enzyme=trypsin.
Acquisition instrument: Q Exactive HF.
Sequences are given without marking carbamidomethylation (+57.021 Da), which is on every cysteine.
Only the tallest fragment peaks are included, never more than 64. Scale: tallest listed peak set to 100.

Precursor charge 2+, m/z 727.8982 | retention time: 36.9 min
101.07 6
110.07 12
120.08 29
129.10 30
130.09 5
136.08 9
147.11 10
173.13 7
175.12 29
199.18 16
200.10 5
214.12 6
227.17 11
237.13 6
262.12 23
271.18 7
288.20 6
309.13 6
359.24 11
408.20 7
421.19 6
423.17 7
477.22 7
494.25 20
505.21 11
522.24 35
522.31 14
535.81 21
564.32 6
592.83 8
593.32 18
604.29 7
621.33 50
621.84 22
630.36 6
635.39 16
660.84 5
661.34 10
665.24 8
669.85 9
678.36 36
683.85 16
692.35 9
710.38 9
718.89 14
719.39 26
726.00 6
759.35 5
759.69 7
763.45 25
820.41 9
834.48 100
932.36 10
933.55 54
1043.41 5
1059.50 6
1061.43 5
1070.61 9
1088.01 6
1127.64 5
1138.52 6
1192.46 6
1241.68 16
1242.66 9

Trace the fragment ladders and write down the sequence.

The neutral mass is 1453.782 Da for the 2+ precursor at m/z 727.8982.

Start at 19.018 (water plus a proton) and follow the y series from the C-terminus:
y1 175.12: +156.10 = R
y2 288.20: +113.08 = L/I
y3 359.24: +71.04 = A
y4 522.31: +163.07 = Y
y5 635.39: +113.08 = L/I
y6 763.45: +128.06 = Q
y7 834.48: +71.03 = A
y8 933.55: +99.07 = V
y9 1070.61: +137.06 = H
y10 1127.64: +57.03 = G
y? 1241.68: +114.04 = possibly N, or G + G
From the end of the y ladder to the whole peptide (MH+): 213.11 = tentatively G + R, or N + V, order unknown

b ions read from the N-terminal end; the starting point is a proton (1.007):
b2 214.12: +213.11 = tentatively G + R, or N + V, order unknown
b? 522.24: +308.12 = a gap of unknown composition
b? 692.35: +170.11 = tentatively A + V, or G + L/I, order unknown
b? 820.41: +128.06 = Q

Partial sequence: [213.11 Da][114.04 Da]GHVAQLYALR. I and L are not distinguished.

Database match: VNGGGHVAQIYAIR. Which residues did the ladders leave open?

- VN: calculated 213.111, observed 213.11
- GG: calculated 114.043, observed 114.04
The whole peptide comes to 1453.779 Da, against 1453.782 measured.

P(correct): 99%
Ion assignments:
Q immonium	101.07
H immonium	110.07
Y immonium	136.08
y1	175.12
int. AQ	200.10
b2	214.12
int. HV	237.13
y2-NH3	271.18
y2	288.20
int. GGGH	309.13
y3	359.24
a6	494.25
b6-NH3	505.21
b6	522.24
y4	522.31
y9++	535.81
y10++	564.32
y11++	592.83
b7-NH3	604.29
y5	635.39
y13-NH3++	669.85
y13++	678.36
b8	692.35
precursor-H2O++	718.89
precursor-NH3++	719.39
y6	763.45
b9	820.41
y7	834.48
y8	933.55
y9	1070.61
y10	1127.64
y12	1241.68